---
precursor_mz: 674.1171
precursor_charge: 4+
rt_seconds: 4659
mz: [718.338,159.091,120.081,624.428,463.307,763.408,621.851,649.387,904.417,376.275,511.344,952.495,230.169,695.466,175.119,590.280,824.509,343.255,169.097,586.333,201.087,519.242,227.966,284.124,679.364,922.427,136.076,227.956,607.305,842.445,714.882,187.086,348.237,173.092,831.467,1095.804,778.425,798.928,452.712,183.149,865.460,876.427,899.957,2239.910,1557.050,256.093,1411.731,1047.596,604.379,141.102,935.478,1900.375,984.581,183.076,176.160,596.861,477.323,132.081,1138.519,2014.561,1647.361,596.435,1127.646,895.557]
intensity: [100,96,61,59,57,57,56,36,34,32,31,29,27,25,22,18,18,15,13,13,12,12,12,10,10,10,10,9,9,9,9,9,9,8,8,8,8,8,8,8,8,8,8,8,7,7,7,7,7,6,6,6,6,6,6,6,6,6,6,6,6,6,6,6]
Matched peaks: 175.119 -> y1 +R, 831.467 -> y7, 586.333 -> y10^2 +PSR, 621.851 -> y11^2 +A, 679.364 -> y12^2 +D, 714.882 -> y13^2 +A, 763.408 -> y14^2 +P, 798.928 -> y15^2 +A, 842.445 -> y16^2 +S, 899.957 -> y17^2 +D, 935.478 -> y18^2 +A, 343.255 -> b1 +(+229.16)-L, 511.344 -> b3 +PA, 624.428 -> b4 +I, 695.466 -> b5 +A, 824.509 -> b6 +E, 1411.731 -> y13-17, 596.435 -> a4, 284.124 -> internal PAD, 120.081 -> F immonium, 230.169 -> whole tag
Candidate: (+229.16)-LPAIAEADSAPADAPSRPLGIFER
Estimated probability: 99%
Not ruled out: n/a
PTMs: a TMT 6/10/11-plex tag on the N-terminus
Formula: C117[13C]4H194N31[15N]O37
Calculated monoisotopic mass: 2692.4387 Da
Bond coverage: 15 of 23
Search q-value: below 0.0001
Observed mass: 2692.439 Da

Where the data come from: Sampled organism(s): Drosophila melanogaster. Sample conditions: material: embryos; time: 18-24 h after egg laying; extract: anti-HA immunoprecipitation; mixed conditions: BRWD3-HA IP and Oregon-R control IP, 3 replicates each. The proteins underwent trypsin digestion. Run on Orbitrap Fusion, fragmented with HCD.